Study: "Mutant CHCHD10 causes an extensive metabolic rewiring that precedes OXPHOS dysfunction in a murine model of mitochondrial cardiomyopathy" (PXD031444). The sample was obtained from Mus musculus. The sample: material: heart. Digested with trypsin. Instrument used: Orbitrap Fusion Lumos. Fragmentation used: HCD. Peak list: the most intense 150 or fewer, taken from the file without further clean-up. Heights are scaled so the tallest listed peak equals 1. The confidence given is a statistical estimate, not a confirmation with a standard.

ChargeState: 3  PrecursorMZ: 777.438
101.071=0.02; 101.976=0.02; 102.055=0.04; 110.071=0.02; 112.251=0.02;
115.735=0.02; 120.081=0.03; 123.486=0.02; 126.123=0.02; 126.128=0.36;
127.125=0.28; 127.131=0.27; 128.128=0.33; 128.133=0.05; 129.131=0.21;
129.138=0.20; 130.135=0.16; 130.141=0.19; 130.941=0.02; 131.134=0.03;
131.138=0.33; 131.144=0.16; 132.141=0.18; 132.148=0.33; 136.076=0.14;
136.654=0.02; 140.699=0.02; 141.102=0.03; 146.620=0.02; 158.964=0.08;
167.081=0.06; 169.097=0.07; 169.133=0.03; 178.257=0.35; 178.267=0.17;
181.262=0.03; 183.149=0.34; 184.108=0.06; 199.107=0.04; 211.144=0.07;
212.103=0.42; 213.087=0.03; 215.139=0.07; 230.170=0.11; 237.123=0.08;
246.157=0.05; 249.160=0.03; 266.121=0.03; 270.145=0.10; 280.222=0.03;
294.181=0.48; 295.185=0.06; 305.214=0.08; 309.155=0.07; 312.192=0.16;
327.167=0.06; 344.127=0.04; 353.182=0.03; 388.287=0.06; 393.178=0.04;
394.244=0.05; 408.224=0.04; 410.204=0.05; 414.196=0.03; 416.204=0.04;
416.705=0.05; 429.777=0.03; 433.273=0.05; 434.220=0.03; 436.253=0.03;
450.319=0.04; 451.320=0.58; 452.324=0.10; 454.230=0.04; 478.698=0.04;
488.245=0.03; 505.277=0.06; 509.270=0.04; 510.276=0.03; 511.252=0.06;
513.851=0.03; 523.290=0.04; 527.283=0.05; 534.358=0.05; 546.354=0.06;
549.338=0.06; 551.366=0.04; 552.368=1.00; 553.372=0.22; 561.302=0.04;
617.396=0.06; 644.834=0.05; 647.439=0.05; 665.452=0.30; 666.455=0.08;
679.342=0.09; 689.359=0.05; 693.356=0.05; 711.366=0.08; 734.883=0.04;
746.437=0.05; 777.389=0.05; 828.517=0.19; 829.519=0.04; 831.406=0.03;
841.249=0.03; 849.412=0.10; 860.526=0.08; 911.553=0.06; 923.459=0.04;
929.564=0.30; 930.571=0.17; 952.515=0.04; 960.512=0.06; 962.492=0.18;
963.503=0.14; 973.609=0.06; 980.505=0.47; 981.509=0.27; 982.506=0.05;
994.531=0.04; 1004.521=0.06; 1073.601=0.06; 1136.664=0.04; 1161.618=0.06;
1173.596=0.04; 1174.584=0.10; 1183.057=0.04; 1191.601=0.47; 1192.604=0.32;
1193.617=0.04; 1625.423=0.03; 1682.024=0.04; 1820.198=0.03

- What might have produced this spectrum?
  TPAPSPQTSLPNPITYLTK[TMTpro] [high, 99%]

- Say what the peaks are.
  451.32 = y1; 552.37 = y2; 665.45 = y3; 828.52 = y4; 929.56 = y5; 199.11 = b2; 270.15 = b3; 454.23 = b5; 679.34 = b7; 980.51 = b10; 1191.60 = b12; 534.36 = y2-H2O; 647.44 = y3-H2O; 911.55 = y5-H2O; 849.41 = b9-H2O; 962.49 = b10-H2O; 1173.60 = b12-H2O; 1174.58 = b12-NH3; 952.52 = a10; 141.10 = int(PA-CO); 169.10 = int(PA); 183.15 = int(LP-CO); 184.11 = int(PN-CO); 211.14 = int(LP); 212.10 = int(PN); 215.14 = int(IT); 294.18 = int(PIT-H2O); 309.16 = int(PNP); 312.19 = int(PIT); 327.17 = int(PQT); 353.18 = int(PAPS); 410.20 = int(PSPQ); 414.20 = int(SPQT); 511.25 = int(PSPQT); 523.29 = int(PNPIT); 527.28 = int(PQTSL); 101.07 = imm Q; 136.08 = imm Y; 305.21 = cleaved tag; 126.12 = reporter ion; 126.13 = reporter ion; 127.13 = reporter ion; 127.13 = reporter ion; 128.13 = reporter ion; 128.13 = reporter ion; 129.13 = reporter ion; 129.14 = reporter ion; 130.14 = reporter ion; 130.14 = reporter ion; 131.13 = reporter ion; 131.14 = reporter ion; 131.14 = reporter ion; 132.14 = reporter ion; 132.15 = reporter ion; 295.19 = int(PIT-H2O)+i; 452.32 = y1+i; 553.37 = y2+i; 666.46 = y3+i; 829.52 = y4+i; 930.57 = y5+i; 963.50 = b10-H2O+i; 981.51 = b10+i; 982.51 = b10+2i; 1192.60 = b12+i; 1193.62 = b12+2i

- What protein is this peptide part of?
  NADH dehydrogenase [ubiquinone] 1 beta subcomplex subunit 10 (Ndufb10, Q9DCS9), residues 17 to 35.

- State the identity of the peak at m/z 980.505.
  m/z 980.505: b10, the first 10 residues (TPAPSPQTSL), charge 1+.